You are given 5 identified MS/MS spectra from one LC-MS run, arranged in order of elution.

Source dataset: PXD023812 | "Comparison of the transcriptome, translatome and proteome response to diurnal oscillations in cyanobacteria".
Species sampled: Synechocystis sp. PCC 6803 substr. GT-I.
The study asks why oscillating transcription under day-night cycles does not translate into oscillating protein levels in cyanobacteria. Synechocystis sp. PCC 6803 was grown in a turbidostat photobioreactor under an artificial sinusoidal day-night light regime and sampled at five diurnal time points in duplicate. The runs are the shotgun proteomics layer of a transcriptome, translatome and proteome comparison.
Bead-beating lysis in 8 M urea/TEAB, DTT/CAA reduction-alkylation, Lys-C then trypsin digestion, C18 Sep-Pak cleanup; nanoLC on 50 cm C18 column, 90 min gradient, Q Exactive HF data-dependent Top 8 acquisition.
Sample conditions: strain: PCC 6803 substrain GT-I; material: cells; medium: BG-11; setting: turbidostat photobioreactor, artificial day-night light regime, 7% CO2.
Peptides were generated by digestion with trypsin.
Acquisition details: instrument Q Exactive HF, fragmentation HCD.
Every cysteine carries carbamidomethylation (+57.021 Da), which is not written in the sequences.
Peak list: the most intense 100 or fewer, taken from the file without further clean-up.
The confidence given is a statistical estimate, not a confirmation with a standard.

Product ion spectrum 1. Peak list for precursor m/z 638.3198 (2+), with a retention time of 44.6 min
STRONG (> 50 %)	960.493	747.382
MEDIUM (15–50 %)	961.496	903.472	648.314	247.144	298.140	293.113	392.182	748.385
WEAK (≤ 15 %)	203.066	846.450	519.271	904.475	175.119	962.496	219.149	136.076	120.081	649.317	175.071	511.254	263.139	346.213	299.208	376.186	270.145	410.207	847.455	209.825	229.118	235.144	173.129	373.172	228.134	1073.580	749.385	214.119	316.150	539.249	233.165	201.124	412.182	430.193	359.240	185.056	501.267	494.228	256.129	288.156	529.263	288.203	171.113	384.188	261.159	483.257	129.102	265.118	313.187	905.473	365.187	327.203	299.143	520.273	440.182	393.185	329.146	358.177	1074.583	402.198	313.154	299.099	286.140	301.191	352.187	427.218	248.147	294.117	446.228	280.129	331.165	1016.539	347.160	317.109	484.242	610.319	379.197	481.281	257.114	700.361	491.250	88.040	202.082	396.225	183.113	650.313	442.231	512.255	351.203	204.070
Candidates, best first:
1. DSIGGVVECAIR 99%
Mass error: -3.0 ppm | Explained intensity: 71% | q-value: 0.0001 | Precursor neutral mass: 1274.625 Da | Order taken from the database: D1-S2
Ions assigned:
  175.119 y1
  288.203 y2
  359.240 y3
  519.271 y4
  648.314 y5
  747.382 y6
  846.450 y7
  903.472 y8
  960.493 y9
  1073.580 y10
  203.066 b2
  316.150 b3
  373.172 b4
  430.193 b5
  529.263 b6
  365.187 y6-H2O++
  185.056 b2-H2O
  298.140 b3-H2O
  412.182 b5-H2O
  511.254 b6-H2O
  610.319 b7-H2O
  88.040 a1
  175.071 a2
  288.156 a3
  402.198 a5
  501.267 a6
  171.113 int(IG)
  173.129 int(SI-CO)
  183.113 int(SI-H2O)
  201.124 int(SI)
  214.119 int(GGV)
  228.134 int(IGG)
  229.118 int(VE)
  313.187 int(GGVV)
  327.203 int(IGGV)
  204.070 b2 M+1
  299.143 b3-H2O M+1
  512.255 b6-H2O M+1
  520.273 y4 M+1
  649.317 y5 M+1
  748.385 y6 M+1
  749.385 y6 M+2
  847.455 y7 M+1
  904.475 y8 M+1
  905.473 y8 M+2
  961.496 y9 M+1
  962.496 y9 M+2
  1074.583 y10 M+1

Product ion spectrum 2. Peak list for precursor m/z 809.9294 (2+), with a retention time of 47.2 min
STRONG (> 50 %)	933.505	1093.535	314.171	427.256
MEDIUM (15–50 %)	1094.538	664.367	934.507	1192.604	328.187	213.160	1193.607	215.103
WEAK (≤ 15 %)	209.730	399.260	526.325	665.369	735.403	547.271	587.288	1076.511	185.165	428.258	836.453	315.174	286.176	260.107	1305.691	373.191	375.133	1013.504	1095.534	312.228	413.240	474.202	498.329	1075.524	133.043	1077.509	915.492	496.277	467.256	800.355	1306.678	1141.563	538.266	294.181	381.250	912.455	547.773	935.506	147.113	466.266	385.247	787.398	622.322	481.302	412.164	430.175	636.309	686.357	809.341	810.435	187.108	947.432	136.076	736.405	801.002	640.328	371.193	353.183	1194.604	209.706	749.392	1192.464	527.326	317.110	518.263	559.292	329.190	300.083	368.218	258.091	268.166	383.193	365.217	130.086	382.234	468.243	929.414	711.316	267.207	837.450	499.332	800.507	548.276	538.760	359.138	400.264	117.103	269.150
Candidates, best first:
1. VDVLVCPTAPTTAFK 99%
Mass error: +0.4 ppm | Explained intensity: 87% | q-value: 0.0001 | Precursor neutral mass: 1617.844 Da | Order taken from the database: V1-D2, P10-T11
Ions assigned:
  147.113 y1
  294.181 y2
  365.217 y3
  466.266 y4
  664.367 y6
  735.403 y7
  836.453 y8
  933.505 y9
  467.256 y9++
  1093.535 y10
  547.271 y10++
  1192.604 y11
  1305.691 y12
  215.103 b2
  314.171 b3
  427.256 b4
  526.325 b5
  686.357 b6
  130.086 y1-NH3
  915.492 y9-H2O
  1075.524 y10-H2O
  1076.511 y10-NH3
  538.266 y10-H2O++
  538.760 y10-NH3++
  187.108 a2
  286.176 a3
  399.260 a4
  498.329 a5
  185.165 int(VL-CO)
  213.160 int(VL)
  258.091 int(CP)
  260.107 int(VC)
  312.228 int(VLV)
  328.187 int(DVL)
  359.138 int(CPT)
  371.193 int(TAPT)
  373.191 int(LVC)
  430.175 int(CPTA)
  468.243 int(PTAPT)
  518.263 int(PTTAF)
  133.043 imm C(cam)
  315.174 b3 M+1
  329.190 int(DVL) M+1
  400.264 a4 M+1
  428.258 b4 M+1
  499.332 a5 M+1
  527.326 b5 M+1
  547.773 y10++ M+1
  548.276 y10++ M+2
  665.369 y6 M+1
  736.405 y7 M+1
  837.450 y8 M+1
  934.507 y9 M+1
  935.506 y9 M+2
  1077.509 y10-NH3 M+1
  1094.538 y10 M+1
  1095.534 y10 M+2
  1193.607 y11 M+1
  1194.604 y11 M+2
Apparently also in the isolation window: SNDYQTYLDFAQR (2+, m/z 810.87): b3 317.110, y5 636.309, y6 749.392, y7 912.455, y8 1013.504, y9 1141.563

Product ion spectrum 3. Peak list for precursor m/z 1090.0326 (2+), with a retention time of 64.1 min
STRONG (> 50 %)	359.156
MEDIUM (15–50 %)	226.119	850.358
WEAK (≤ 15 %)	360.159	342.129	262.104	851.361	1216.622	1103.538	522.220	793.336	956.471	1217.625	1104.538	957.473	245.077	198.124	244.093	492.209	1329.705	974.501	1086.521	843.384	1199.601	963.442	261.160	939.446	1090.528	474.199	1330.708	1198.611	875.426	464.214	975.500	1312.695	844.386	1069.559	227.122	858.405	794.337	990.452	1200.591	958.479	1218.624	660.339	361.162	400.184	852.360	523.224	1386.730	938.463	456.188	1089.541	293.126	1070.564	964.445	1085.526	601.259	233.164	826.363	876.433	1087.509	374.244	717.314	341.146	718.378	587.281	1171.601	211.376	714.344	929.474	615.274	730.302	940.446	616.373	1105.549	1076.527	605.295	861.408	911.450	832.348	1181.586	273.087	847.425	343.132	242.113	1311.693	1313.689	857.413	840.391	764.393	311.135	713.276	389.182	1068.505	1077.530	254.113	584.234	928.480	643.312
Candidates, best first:
1. FLIGNDSQVELIGPSSYPQD 99%
Mass error: +1.2 ppm | Explained intensity: 79% | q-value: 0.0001 | Precursor neutral mass: 2178.051 Da | Order taken from the database: F1-L2, G4-D6, S7-Q8, P14-S16, Q19-D20
Ions assigned:
  262.104 y2
  359.156 y3
  522.220 y4
  793.336 y7
  850.358 y8
  963.442 y9
  1076.527 y10
  261.160 b2
  374.244 b3
  660.339 b6
  875.426 b8
  974.501 b9
  1103.538 b10
  1216.622 b11
  1329.705 b12
  1386.730 b13
  244.093 y2-H2O
  245.077 y2-NH3
  341.146 y3-H2O
  342.129 y3-NH3
  832.348 y8-H2O
  643.312 b6-NH3
  857.413 b8-H2O
  858.405 b8-NH3
  1085.526 b10-H2O
  1086.521 b10-NH3
  1198.611 b11-H2O
  1199.601 b11-NH3
  1311.693 b12-H2O
  233.164 a2
  198.124 int(PQ-CO)
  226.119 int(PQ)
  242.113 int(GPS)
  389.182 int(YPQ)
  400.184 int(IGND)
  227.122 int(PQ) M+1
  343.132 y3-NH3 M+1
  360.159 y3 M+1
  361.162 y3 M+2
  523.224 y4 M+1
  794.337 y7 M+1
  851.361 y8 M+1
  852.360 y8 M+2
  876.433 b8 M+1
  964.445 y9 M+1
  975.500 b9 M+1
  1077.530 y10 M+1
  1104.538 b10 M+1
  1105.549 b10 M+2
  1217.625 b11 M+1
  1218.624 b11 M+2
  1330.708 b12 M+1

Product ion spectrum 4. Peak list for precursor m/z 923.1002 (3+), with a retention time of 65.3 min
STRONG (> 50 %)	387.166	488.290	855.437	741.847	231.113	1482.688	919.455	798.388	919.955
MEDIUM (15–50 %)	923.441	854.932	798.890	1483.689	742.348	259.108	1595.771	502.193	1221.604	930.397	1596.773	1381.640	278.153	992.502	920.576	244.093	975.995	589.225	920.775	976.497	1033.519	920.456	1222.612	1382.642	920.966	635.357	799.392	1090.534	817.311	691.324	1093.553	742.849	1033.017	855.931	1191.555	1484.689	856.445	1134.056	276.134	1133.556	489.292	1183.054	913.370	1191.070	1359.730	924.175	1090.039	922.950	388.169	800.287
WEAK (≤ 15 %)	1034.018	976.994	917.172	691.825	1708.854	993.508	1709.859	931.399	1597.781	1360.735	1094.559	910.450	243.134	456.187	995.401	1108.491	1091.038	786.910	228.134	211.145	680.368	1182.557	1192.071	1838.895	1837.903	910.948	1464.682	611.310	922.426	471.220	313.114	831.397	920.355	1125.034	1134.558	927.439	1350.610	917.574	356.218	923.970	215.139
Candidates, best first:
1. [Gln->pyro-Glu]-QFQDSNNLEIITCGATHGYFPLMK 99%
Mass error: +0.2 ppm | Explained intensity: 85% | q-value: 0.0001 | Precursor neutral mass: 2766.279 Da | Order taken from the database: Q1-F2, G14-A15, G18-Y19, P21-L22, M23-K24
Ions assigned:
  278.153 y2
  488.290 y4
  635.357 y5
  855.437 y7
  992.502 y8
  1093.553 y9
  1221.604 y11
  611.310 y11++
  1381.640 y12
  691.324 y12++
  1482.688 y13
  741.847 y13++
  1595.771 y14
  798.388 y14++
  1708.854 y15
  854.932 y15++
  1837.903 y16
  919.455 y16++
  975.995 y17++
  1033.017 y18++
  1090.039 y19++
  1133.556 y20++
  1191.070 y21++
  259.108 b2
  387.166 b3
  502.193 b4
  589.225 b5
  817.311 b7
  930.397 b8
  1464.682 y13-H2O
  910.450 y16-H2O++
  1125.034 y20-NH3++
  1182.557 y21-NH3++
  800.287 b7-NH3
  913.370 b8-NH3
  231.113 a2
  211.145 int(PL)
  215.139 int(IT)
  228.134 int(NL)
  243.134 int(LE)
  244.093 int(QD)
  276.134 int(FQ)
  356.218 int(LEI)
  471.220 int(NNLE)
  388.169 b3 M+1
  489.292 y4 M+1
  691.825 y12++ M+1
  742.348 y13++ M+1
  742.849 y13++ M+2
  798.890 y14++ M+1
  799.392 y14++ M+2
  856.445 y7 M+1
  910.948 y16-H2O++ M+1
  919.955 y16++ M+1
  920.456 y16++ M+2
  920.966 y16++ M+3
  931.399 b8 M+1
  976.497 y17++ M+1
  976.994 y17++ M+2
  993.508 y8 M+1
  1033.519 y18++ M+1
  1034.018 y18++ M+2
  1090.534 y19++ M+1
  1091.038 y19++ M+2
  1094.559 y9 M+1
  1134.056 y20++ M+1
  1134.558 y20++ M+2
  1183.054 y21-NH3++ M+1
  1222.612 y11 M+1
  1382.642 y12 M+1
  1483.689 y13 M+1
  1484.689 y13 M+2
  1596.773 y14 M+1
  1597.781 y14 M+2
  1709.859 y15 M+1
  1838.895 y16 M+1

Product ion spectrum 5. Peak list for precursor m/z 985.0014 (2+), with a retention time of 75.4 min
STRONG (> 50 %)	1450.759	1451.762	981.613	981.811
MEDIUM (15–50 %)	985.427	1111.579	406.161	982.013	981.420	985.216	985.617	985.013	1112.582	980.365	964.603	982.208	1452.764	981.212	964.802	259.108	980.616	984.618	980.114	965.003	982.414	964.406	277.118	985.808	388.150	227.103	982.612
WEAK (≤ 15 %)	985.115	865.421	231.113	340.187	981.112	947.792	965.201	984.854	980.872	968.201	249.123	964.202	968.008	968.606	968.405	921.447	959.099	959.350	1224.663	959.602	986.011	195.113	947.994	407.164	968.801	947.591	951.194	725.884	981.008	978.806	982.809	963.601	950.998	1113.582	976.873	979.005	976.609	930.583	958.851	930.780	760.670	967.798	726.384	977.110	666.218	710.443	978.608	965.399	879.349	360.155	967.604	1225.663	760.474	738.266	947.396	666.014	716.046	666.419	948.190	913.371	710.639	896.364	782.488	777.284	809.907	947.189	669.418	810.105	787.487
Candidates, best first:
1. EFEIPELPSEIYSIFR 90%
Mass error: +0.1 ppm | Explained intensity: 29% | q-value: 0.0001 | Precursor neutral mass: 1967.988 Da | Order taken from the database: E1-F2, P5-E6, P8-R16
Ions assigned:
  1111.579 y9
  1224.663 y10
  1450.759 y12
  725.884 y12++
  277.118 b2
  406.161 b3
  259.108 b2-H2O
  388.150 b3-H2O
  249.123 a2
  340.187 int(EIP)
  407.164 b3 M+1
  726.384 y12++ M+1
  1112.582 y9 M+1
  1113.582 y9 M+2
  1225.663 y10 M+1
  1451.762 y12 M+1
  1452.764 y12 M+2